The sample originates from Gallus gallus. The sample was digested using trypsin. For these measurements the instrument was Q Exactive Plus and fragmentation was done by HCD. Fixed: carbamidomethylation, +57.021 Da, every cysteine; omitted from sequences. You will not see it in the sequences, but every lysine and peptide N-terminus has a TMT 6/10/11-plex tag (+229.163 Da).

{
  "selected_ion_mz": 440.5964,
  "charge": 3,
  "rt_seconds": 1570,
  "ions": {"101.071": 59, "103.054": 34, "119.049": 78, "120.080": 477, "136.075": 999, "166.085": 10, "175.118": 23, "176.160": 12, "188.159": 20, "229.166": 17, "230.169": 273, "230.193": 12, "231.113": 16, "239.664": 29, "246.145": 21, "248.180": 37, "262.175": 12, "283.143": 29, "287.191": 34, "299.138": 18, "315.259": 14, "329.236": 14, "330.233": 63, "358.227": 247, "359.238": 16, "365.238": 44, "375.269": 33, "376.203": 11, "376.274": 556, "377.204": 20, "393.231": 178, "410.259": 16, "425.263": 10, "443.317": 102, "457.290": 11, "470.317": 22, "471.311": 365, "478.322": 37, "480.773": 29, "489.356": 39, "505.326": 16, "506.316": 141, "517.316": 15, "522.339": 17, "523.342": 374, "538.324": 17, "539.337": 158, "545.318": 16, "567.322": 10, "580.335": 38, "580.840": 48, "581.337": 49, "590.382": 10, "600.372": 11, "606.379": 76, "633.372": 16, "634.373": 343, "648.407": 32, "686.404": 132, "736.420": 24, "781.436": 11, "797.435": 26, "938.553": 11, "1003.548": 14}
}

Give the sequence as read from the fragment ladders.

The precursor sits at m/z 440.5964 with charge 3+, so the neutral mass is 1318.767 Da.

With water plus a proton (19.018) as the starting point, the y ladder from the C-terminus reads:
y1 376.274: +357.256 = K(+229.16)
y2 523.342: +147.068 = F
y3 686.404: +163.062 = Y
Gap from the last y ion to MH+: 633.37 = a stretch of undetermined residues

b series, reading in from the N-terminus, initial value a proton (1.007):
b1 287.191: +286.184 = G with the terminal +229.16
b2 358.227: +71.036 = A
b3 471.311: +113.084 = L/I
b4 634.373: +163.062 = Y
b5 797.435: +163.062 = Y
MH+ minus water minus the last b ion: 504.33 = tentatively F + K(+229.16), order unknown

The peptide that matches is GAIYYFK, with a calculated mass of 1318.769 Da. Telling L from I takes more than these masses.

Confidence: 99%
Interpreted peaks: 376.274 -> y1, 523.342 -> y2, 262.175 -> y2^2, 686.404 -> y3, 287.191 -> b1, 358.227 -> b2, 471.311 -> b3, 634.373 -> b4, 797.435 -> b5, 506.316 -> y2-NH3, 330.233 -> a2, 443.317 -> a3, 606.379 -> a4, 120.080 -> F immonium, 136.075 -> Y immonium, 230.169 -> intact tag